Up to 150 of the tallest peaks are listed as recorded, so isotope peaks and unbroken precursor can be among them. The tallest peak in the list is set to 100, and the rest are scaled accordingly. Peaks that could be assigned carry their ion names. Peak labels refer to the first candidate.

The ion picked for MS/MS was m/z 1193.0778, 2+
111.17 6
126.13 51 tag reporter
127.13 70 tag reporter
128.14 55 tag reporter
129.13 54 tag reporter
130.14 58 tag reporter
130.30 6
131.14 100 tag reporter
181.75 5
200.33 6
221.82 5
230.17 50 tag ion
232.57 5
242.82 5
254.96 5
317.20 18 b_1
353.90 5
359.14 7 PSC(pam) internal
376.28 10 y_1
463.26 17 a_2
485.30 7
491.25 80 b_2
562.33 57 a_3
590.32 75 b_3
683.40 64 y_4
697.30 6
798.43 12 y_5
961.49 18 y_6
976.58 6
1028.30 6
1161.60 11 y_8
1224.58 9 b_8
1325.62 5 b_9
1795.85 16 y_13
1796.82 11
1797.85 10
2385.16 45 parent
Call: (tmt)-SC(pam)VPSC(pam)FETVYDGYSK(tmt) [confident]
Chemical formula: C100[13C]8H163N21[15N]2O33S2; Monoisotopic mass: 2384.1434 Da; Explained intensity: 90%; Backbone bonds with an ion: 9 of 15; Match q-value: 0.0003

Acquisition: The sample was sourced from Mus musculus. Sample conditions: material: brain myelin; mixed conditions: wild type and FA2H knockout at 6, 13 and 17 months. The digesting enzyme was trypsin. Data acquired on LTQ Orbitrap Velos. The peak lists were processed by MaxQuant, which moves fragments of known charge to their 1+ m/z.